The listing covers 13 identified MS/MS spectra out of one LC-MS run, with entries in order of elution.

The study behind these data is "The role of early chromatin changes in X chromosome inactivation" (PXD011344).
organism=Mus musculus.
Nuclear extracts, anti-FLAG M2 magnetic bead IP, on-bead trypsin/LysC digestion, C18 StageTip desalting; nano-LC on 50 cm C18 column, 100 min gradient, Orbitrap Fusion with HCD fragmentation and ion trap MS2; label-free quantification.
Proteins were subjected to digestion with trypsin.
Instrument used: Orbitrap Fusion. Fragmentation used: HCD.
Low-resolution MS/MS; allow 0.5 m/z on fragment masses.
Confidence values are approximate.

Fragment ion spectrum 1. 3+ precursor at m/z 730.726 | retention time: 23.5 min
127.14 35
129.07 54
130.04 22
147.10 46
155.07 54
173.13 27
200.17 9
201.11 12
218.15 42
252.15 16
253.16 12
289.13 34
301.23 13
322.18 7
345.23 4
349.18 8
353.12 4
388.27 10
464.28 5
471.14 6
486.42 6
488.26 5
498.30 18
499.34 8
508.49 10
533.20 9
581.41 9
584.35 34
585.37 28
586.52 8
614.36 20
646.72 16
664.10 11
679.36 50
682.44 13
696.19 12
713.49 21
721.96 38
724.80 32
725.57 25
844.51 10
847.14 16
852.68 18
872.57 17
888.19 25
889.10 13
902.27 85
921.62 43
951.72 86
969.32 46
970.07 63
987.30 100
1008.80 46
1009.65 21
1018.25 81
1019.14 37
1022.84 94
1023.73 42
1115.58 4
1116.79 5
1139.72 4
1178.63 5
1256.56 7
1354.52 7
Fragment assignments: y1 = 147.10, y2 = 218.15, y3 = 289.13, y4 = 388.27, y17^2 = 847.14, b4 = 498.30, b8 = 844.51, b10^2 = 508.49, b11 = 1178.63, b13^3 = 488.26, b16^2 = 852.68, b17^2 = 902.27, b18^2 = 951.72, b19^2 = 987.30, b20^2 = 1022.84, y1-H2O = 129.07, y2-H2O = 200.17, y2-NH3 = 201.11, y7-NH3 = 614.36, b2-H2O = 252.15, precursor-H2O^3 = 724.80, b4 isotope = 499.34
Potential peptides:
1) LRLDTASSNGYQRPGSVVAAK, 0.90
Calculated mass: 2189.1553 Da; Measured neutral mass: 2189.156 Da

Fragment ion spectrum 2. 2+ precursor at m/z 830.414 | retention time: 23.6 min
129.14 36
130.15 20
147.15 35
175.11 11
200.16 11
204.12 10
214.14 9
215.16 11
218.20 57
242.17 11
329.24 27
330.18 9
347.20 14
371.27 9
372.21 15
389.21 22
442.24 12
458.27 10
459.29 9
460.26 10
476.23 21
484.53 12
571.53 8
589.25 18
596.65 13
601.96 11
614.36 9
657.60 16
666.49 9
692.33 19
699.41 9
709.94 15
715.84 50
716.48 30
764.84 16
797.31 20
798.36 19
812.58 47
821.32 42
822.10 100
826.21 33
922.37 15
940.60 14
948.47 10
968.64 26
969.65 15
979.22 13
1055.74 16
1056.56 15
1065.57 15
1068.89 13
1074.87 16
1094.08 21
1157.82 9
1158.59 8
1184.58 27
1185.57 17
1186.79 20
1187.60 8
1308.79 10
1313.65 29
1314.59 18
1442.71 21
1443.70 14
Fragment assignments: y1 = 147.15, y2 = 218.20, y3 = 347.20, y4 = 476.23, y6 = 692.33, y10^2 = 601.96, y11^2 = 666.49, y12^2 = 715.84, b5 = 614.36, b8 = 968.64, b10 = 1184.58, b11 = 1313.65, b12 = 1442.71, y1-H2O = 129.14, y2-H2O = 200.16, a6 = 699.41, a8 = 940.60, b3 or y3-H2O = 329.24, b4 or y4-H2O = 458.27, precursor-H2O^2 = 821.32, b8 isotope = 969.65, b10 isotope = 1185.57, b11 isotope = 1314.59, b12 isotope = 1443.70
Potential peptides:
1) NDVERLQLSEEEAK, 0.99
Calculated mass: 1658.8111 Da; Measured neutral mass: 1658.813 Da

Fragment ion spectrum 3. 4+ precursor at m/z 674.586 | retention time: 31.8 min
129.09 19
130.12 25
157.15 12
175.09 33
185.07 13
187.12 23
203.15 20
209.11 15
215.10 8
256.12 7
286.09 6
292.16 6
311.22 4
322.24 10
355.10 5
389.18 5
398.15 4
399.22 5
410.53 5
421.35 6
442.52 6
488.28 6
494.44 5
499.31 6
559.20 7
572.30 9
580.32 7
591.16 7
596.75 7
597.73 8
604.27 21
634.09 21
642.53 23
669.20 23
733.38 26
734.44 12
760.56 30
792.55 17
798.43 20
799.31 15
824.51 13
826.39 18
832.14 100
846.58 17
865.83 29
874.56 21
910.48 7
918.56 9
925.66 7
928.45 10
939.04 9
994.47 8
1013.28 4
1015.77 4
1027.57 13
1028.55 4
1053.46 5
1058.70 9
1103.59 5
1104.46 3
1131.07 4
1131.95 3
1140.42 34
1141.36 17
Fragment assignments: y3 = 389.18, y5 = 604.27, y6 = 733.38, y7 = 846.58, y8^2 = 488.28, y9 = 1103.59, y16^2 = 994.47, y17^2 = 1058.70, y18^2 = 1140.42, y18^3 = 760.56, y19^3 = 798.43, y20^3 = 832.14, y21^3 = 865.83, b2 = 203.15, b5 = 580.32, b15^2 = 925.66, y1-H2O = 129.09, y1-NH3 = 130.12, y4-H2O = 499.31, y18-H2O^2 = 1131.07, b2-H2O = 185.07, b3-H2O = 286.09, b4-H2O = 399.22, a2 = 175.09, y6 isotope = 734.44, y9 isotope = 1104.46
Potential peptides:
1) TTTIYEEDKRNLQQELESQNQK, 0.99
Calculated mass: 2694.3097 Da; Measured neutral mass: 2694.315 Da

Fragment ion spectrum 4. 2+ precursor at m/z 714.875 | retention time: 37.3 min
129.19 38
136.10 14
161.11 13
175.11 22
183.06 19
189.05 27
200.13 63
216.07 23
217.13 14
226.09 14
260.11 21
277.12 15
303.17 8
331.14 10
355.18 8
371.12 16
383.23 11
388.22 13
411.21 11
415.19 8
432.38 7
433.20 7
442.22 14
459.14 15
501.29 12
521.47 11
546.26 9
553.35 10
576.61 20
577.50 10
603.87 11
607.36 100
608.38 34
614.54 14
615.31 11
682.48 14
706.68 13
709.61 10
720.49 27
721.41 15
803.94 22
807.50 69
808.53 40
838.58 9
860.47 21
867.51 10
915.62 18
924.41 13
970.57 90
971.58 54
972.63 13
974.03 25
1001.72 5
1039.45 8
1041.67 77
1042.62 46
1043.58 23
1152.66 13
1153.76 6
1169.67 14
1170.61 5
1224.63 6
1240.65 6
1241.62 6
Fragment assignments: y1 = 175.11, y3 = 411.21, y5 = 607.36, y6 = 720.49, y7 = 807.50, y8 = 970.57, y9 = 1041.67, y9^2 = 521.47, y10 = 1169.67, y11 = 1240.65, b2 = 189.05, b3 = 260.11, b4 = 388.22, b5 = 459.14, y10-NH3 = 1152.66, b4-NH3 = 371.12, b5-NH3 = 442.22, a2 = 161.11, immonium Y = 136.10, y5 isotope = 608.38, y6 isotope = 721.41, y7 isotope = 808.53, y8 isotope = 971.58, y9 isotope = 1042.62, y10-NH3 isotope = 1153.76, y10 isotope = 1170.61
Potential peptides:
1) GMAQAYSLPVHVR, 0.99
Calculated mass: 1427.7344 Da; Measured neutral mass: 1427.735 Da

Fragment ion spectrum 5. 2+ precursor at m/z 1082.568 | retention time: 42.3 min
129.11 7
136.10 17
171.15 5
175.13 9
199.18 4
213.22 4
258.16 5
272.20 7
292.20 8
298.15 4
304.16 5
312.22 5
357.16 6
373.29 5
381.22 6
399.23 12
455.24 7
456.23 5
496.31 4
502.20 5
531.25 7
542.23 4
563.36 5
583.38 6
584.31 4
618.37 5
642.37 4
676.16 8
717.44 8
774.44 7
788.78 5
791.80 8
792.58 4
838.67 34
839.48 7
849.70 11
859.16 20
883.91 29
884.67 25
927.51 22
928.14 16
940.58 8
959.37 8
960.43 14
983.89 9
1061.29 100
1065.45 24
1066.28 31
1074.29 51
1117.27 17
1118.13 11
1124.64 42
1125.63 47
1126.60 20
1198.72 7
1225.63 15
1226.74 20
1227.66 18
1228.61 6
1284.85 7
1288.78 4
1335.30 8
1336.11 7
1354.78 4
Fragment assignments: y1 = 175.13, y4 = 531.25, y5 = 618.37, y6 = 717.44, y11 = 1124.64, y12 = 1225.63, y17^2 = 883.91, y19^2 = 983.89, b2 = 199.18, b3 = 312.22, b4 = 399.23, b5 = 496.31, b6 = 583.38, b4-H2O = 381.22, b13-NH3 = 1288.78, a2 = 171.15
Potential peptides:
1) TPLSPSPMKTPPAAAVSPMQR, 0.99
Calculated mass: 2163.1180 Da; Measured neutral mass: 2163.121 Da

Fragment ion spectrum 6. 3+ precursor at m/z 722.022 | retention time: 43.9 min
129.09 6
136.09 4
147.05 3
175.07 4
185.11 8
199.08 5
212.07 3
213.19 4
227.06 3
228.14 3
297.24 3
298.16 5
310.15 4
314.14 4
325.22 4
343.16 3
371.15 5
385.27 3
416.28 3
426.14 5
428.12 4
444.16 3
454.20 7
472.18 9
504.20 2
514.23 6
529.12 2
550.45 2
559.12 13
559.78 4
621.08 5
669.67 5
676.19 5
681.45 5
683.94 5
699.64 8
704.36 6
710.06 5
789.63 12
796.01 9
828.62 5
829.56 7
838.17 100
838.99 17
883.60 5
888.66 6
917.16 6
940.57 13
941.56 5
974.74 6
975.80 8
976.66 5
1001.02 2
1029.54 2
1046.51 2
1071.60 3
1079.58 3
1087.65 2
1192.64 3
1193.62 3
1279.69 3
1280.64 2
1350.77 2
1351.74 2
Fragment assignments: y1 = 147.05, y2 = 310.15, y8 = 1079.58, y9 = 1192.64, y10 = 1279.69, y11 = 1350.77, y14^2 = 789.63, y15^2 = 838.17, y16^2 = 888.66, y17^2 = 917.16, y18^2 = 974.74, y1-H2O = 129.09, b2-H2O = 199.08, b3-H2O = 314.14, b4-H2O = 371.15, b5-H2O = 472.18, y15^3 or a6 = 559.12, immonium Y = 136.09, y10 isotope = 1280.64, y11 isotope = 1351.74
Potential peptides:
1) ESDGTPGGLASLENERQIYK, 0.99
Calculated mass: 2163.0444 Da; Measured neutral mass: 2163.044 Da

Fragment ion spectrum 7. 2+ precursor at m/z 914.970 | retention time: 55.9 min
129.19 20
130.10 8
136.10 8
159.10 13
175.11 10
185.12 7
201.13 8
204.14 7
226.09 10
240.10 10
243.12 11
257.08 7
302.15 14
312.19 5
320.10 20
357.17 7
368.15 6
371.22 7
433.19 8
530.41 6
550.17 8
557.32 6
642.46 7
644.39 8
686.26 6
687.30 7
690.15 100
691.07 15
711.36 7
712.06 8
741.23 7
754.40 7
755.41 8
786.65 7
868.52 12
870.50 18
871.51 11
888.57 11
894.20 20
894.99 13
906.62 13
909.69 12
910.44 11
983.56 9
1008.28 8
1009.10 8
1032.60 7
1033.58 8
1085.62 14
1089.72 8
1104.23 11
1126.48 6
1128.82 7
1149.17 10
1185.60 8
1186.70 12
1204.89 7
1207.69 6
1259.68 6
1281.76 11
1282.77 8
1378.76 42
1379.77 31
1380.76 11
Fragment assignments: y1 = 175.11, y6 = 644.39, y8 = 870.50, y10 = 1085.62, y12 = 1281.76, y13 = 1378.76, y13^2 = 690.15, b3 = 320.10, b11 = 1185.60, b2-H2O = 201.13, b3-H2O = 302.15, b4-H2O = 433.19, y7-H2O or y14^2 = 755.41, y8 isotope = 871.51, y12 isotope = 1282.77, y13 isotope = 1379.77
Potential peptides:
1) AM(ox)TMPPVSQPEGSIVLR, 0.90
Calculated mass: 1827.9223 Da; Measured neutral mass: 1827.925 Da

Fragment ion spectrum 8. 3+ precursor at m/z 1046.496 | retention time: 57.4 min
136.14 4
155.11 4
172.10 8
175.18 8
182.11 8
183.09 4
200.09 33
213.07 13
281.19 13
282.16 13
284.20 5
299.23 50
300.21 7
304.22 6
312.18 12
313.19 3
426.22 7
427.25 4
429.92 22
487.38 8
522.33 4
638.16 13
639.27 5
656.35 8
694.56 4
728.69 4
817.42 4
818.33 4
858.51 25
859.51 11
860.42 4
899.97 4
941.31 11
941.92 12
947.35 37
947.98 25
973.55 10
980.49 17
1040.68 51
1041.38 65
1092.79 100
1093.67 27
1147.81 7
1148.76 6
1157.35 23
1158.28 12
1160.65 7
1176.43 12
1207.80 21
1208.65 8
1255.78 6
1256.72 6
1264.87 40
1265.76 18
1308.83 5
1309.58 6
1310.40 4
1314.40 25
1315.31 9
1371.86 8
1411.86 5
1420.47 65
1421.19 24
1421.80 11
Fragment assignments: y1 = 175.18, y2 = 304.22, y7 = 858.51, y7^2 = 429.92, y8 = 973.55, y8^2 = 487.38, y10^2 = 638.16, y11^2 = 694.56, y18^2 = 1092.79, y19^2 = 1157.35, y20^2 = 1207.80, y21^2 = 1264.87, y22^2 = 1314.40, y23^2 = 1371.86, y24^2 = 1420.47, y24^3 = 947.35, y25^3 = 980.49, b2 = 200.09, b3 = 299.23, y21-H2O^2 = 1255.78, b2-H2O = 182.11, b3-H2O = 281.19, a2 = 172.10, precursor-H2O^3 = 1040.68, y7 isotope = 859.51
Potential peptides:
1) QAVPDVNTEPSQNEQIIWDDPTAREER, 0.99
Calculated mass: 3136.4697 Da; Measured neutral mass: 3136.466 Da

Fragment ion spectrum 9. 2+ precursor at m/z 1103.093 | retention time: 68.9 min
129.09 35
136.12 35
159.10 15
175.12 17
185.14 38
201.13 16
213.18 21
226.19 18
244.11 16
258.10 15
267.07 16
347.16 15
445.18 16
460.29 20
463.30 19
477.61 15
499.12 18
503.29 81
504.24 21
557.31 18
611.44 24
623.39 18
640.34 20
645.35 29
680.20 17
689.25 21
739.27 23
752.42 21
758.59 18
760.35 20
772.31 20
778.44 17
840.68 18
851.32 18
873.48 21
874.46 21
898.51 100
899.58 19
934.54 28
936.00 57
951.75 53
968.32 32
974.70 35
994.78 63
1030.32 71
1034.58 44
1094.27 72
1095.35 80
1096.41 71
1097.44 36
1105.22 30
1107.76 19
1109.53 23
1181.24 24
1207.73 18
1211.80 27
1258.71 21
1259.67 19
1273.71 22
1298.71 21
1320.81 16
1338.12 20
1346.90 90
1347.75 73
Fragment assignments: y3 = 347.16, y4 = 460.29, y6 = 752.42, y9 = 1109.53, b5 = 640.34, b8 = 968.32, b10 = 1211.80, b14^2 = 873.48, b17^2 = 1030.32, y2-NH3 = 201.13, b2-H2O = 267.07, b5-NH3 = 623.39, a1 = 129.09, b16^2 or y8 = 994.78, precursor-H2O^2 = 1094.27, immonium Y = 136.12
Potential peptides:
1) RQLLEQSLKDLEYELEAK, 0.90
Calculated mass: 2204.1689 Da; Measured neutral mass: 2204.171 Da

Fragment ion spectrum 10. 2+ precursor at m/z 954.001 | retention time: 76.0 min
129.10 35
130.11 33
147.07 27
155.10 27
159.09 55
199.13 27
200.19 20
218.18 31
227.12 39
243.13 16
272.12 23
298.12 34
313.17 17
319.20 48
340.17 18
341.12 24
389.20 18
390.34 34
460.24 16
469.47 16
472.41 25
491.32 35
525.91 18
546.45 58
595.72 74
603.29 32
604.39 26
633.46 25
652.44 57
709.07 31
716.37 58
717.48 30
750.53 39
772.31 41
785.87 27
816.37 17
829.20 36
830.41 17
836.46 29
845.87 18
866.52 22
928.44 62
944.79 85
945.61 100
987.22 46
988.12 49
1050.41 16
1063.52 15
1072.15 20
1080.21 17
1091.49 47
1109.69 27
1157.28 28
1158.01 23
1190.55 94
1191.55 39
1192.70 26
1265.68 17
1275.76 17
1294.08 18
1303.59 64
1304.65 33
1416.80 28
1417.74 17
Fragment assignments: y1 = 147.07, y2 = 218.18, y3 = 319.20, y4 = 390.34, y5 = 491.32, y6 = 604.39, b2 = 272.12, b5 = 603.29, b6 = 716.37, b8 = 928.44, b9 = 1091.49, b9^2 = 546.45, b10 = 1190.55, b11 = 1303.59, b11^2 = 652.44, b12^2 = 709.07, a1 = 129.10, a9 = 1063.52, b12 or y13-NH3 = 1416.80, precursor-H2O^2 = 944.79
Potential peptides:
1) RDAMELPDYVLLTATAK, 0.99
Calculated mass: 1905.9870 Da; Measured neutral mass: 1905.987 Da

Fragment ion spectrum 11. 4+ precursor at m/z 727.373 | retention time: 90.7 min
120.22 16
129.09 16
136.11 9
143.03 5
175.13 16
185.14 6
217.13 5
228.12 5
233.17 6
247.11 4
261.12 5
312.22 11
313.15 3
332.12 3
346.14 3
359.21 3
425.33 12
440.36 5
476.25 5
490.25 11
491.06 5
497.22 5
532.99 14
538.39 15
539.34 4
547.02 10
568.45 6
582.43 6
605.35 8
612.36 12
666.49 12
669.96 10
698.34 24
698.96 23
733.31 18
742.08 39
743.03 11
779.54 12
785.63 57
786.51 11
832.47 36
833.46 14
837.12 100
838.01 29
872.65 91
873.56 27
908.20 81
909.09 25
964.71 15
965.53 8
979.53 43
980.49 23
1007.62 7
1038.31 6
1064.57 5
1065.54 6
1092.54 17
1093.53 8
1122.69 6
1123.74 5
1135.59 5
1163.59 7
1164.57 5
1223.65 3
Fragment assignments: y1 = 175.13, y2 = 312.22, y3 = 425.33, y4 = 538.39, y5 = 666.49, y6 = 779.54, y8 = 1007.62, y9 = 1122.69, y10 = 1223.65, y10^2 = 612.36, y12^2 = 698.34, y13^2 = 742.08, y14^2 = 785.63, y15^2 = 837.12, y16^2 = 872.65, y17^2 = 908.20, y18^2 = 964.71, y19^2 = 1038.31, b2 = 228.12, b4 = 490.25, b5 = 605.35, b7 = 733.31, b8 = 832.47, b9 = 979.53, b10 = 1092.54, b10^2 = 547.02, b11 = 1163.59, immonium F = 120.22, y4 isotope = 539.34, b8 isotope = 833.46, b9 isotope = 980.49, b10 isotope = 1093.53, y9 isotope = 1123.74, b11 isotope = 1164.57
Potential peptides:
1) VKFDDGAVFLAACSSGDTDEVLKLLHR, 0.99
Calculated mass: 2905.4644 Da; Measured neutral mass: 2905.463 Da

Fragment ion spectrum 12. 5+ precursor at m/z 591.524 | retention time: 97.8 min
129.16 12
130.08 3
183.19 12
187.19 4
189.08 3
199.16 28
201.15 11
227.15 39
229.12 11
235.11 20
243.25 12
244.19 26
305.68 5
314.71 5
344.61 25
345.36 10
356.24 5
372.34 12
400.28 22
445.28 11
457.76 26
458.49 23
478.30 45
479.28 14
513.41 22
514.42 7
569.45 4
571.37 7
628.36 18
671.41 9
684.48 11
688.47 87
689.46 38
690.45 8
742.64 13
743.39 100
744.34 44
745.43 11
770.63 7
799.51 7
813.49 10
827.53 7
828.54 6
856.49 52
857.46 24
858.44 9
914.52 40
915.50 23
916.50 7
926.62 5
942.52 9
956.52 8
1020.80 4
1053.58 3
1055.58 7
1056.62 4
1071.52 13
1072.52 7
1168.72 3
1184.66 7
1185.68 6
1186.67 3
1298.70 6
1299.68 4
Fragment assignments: y2 = 244.19, y4 = 478.30, y6 = 688.47, y8 = 914.52, y8^2 = 457.76, b4 = 400.28, b5 = 513.41, b6 = 628.36, b6^2 = 314.71, b7 = 743.39, b8 = 856.49, b11 = 1185.68, b12 = 1298.70, b14^2 = 770.63, b17^2 = 956.52, b18^2 = 1020.80, y1-H2O = 129.16, y2-NH3 = 227.15, y6-NH3 = 671.41, y7-H2O = 799.51, y16-H2O^2 = 926.62, b7^2 or a4 = 372.34, y4 isotope = 479.28, b5 isotope = 514.42, y6 isotope = 689.46, b7 isotope = 744.34, b8 isotope = 857.46, y8 isotope = 915.50, b11 isotope = 1186.67, b12 isotope = 1299.68
Potential peptides:
1) ARATLDDLLDTLKLLEEEPEPLPHPK, 0.99
Calculated mass: 2952.5808 Da; Measured neutral mass: 2952.584 Da

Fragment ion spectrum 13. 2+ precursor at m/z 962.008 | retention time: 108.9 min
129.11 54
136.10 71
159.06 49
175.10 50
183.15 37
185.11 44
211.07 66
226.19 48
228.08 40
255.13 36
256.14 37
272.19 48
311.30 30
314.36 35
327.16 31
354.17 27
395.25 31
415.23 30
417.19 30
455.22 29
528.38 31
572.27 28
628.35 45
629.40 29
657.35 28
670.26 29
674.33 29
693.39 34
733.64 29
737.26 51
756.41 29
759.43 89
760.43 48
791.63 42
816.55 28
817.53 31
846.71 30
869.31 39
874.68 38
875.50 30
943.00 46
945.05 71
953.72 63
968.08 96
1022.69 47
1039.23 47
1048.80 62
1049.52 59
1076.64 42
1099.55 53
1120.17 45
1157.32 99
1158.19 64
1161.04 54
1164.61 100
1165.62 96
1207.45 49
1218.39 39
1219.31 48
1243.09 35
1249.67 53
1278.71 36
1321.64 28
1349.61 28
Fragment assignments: y1 = 175.10, y2 = 272.19, y6 = 759.43, y10 = 1249.67, b2 = 228.08, b6 = 674.33, b9 = 1049.52, b10 = 1164.61, y3-NH3 = 354.17, b2-NH3 = 211.07, b4-NH3 = 415.23, b6-NH3 = 657.35, y6 isotope = 760.43
Potential peptides:
1) ARGFLEFVEDFIQVPR, 0.90
Calculated mass: 1922.0050 Da; Measured neutral mass: 1922.001 Da